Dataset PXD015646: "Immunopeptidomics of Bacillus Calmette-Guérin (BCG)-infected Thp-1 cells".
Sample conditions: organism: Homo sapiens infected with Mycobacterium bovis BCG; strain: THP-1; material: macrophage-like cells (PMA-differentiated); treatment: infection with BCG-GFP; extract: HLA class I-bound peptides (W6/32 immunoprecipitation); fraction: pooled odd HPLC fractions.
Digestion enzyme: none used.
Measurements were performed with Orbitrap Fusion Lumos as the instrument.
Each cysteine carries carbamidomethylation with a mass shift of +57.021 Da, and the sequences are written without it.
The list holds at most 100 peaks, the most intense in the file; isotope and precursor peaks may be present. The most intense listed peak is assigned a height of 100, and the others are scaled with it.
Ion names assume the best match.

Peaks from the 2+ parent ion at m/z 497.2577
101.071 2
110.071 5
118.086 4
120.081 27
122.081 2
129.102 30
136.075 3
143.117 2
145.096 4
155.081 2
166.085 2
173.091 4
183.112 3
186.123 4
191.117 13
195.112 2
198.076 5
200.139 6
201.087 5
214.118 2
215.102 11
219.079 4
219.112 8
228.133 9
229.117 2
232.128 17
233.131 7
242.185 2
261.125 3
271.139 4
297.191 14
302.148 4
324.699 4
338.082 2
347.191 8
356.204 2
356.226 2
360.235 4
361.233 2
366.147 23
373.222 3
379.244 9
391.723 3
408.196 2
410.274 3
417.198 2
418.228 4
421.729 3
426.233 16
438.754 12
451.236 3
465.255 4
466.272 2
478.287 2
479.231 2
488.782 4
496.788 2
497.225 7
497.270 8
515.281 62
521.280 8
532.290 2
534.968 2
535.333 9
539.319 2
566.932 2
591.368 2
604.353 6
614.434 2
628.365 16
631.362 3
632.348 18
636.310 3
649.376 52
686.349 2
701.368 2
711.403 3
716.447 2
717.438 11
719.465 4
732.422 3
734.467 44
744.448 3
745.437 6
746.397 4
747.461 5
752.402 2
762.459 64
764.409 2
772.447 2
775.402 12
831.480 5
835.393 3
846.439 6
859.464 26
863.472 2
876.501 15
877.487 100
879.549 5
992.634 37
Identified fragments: y3+ at 347.191, y4+ at 418.228, y5+ at 515.281, y6+ at 628.365, y8+ at 846.439, b2+ at 219.112, b3+ at 366.147, b4+ at 479.231, y2-H2O+ at 201.087, y7-CH4SO+ at 711.403, b3-CH4SO+ at 302.148, a2+ at 191.117, a4+ at 451.236, prec-CH4SO++ at 465.255, int. PAK at 297.191, int. IPAK at 410.274, int. PAKE at 426.233, F immonium at 120.081
Assignment: FAM(+15.99)IPAKEA (0.99)
PTMs: oxidation on M3
Molecular formula: C45H72N10O13S
Calculated monoisotopic mass: 992.5001 Da
Error: +0.7 ppm
Explained intensity: 24%
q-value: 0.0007
Protein match: DNA-directed RNA polymerase III subunit RPC3 (POLR3C, Q9BUI4)